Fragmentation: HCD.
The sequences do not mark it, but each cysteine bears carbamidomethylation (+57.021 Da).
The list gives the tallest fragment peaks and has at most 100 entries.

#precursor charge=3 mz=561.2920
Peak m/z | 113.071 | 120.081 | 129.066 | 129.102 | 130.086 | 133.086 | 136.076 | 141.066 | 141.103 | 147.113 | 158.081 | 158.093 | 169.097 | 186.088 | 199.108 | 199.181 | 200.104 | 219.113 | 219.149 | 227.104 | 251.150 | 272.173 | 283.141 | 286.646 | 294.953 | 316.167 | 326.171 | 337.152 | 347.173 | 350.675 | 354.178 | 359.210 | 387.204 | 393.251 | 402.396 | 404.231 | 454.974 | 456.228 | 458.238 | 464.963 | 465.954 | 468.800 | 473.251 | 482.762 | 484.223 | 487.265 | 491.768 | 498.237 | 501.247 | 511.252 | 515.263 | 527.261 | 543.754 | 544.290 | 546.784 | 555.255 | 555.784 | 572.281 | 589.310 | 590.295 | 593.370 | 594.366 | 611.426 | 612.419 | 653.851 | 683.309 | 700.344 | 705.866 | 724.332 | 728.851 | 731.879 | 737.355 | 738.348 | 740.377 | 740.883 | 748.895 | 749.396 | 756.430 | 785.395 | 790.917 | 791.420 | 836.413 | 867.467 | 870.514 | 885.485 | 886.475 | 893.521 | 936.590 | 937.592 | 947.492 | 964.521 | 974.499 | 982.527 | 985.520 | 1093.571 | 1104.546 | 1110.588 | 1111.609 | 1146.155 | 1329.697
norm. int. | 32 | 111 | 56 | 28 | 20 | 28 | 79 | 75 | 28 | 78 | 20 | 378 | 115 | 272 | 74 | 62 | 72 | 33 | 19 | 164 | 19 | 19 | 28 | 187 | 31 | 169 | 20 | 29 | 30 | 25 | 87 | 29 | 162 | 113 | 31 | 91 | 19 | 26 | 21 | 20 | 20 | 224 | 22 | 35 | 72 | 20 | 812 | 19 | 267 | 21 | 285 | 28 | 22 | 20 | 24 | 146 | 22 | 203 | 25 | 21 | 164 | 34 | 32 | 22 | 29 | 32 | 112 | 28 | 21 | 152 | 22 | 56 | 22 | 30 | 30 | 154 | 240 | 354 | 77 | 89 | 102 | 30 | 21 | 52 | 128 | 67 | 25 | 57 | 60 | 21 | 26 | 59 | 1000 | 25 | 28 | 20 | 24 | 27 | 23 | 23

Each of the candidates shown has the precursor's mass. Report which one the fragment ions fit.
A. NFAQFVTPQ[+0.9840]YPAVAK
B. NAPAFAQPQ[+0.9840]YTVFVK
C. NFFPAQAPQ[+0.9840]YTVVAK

(B)
b and y ions with a match: 1 for A, 14 for B and 1 for C.

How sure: high
Peak annotations:
147.113: y1
393.251: y3
593.370: y5
756.430: y6
982.527: y8
491.768: y8²⁺
1110.588: y9
748.895: y13²⁺
186.088: b2
283.141: b3
354.178: b4
501.247: b5
572.281: b6
700.344: b7
129.102: y1-H2O
130.086: y1-NH3
867.467: y7-H2O
964.521: y8-H2O
482.762: y8-H2O²⁺
740.377: y13-NH3²⁺
337.152: b4-NH3
484.223: b5-NH3
555.255: b6-NH3
158.093: a2
473.251: a5
544.290: a6
141.103: internal AP-CO
169.097: internal AP
199.108: internal PQ[+0.9840]-CO
200.104: internal AQ
219.113: internal AF
227.104: internal PQ[+0.9840]
316.167: internal PAF
347.173: internal FAQ
387.204: internal APAF
515.263: internal PAFAQ
737.355: internal PQ[+0.9840]YTVF
120.081: imm F
136.076: imm Y
740.883: y13-NH3²⁺ 13C
749.396: y13²⁺ 13C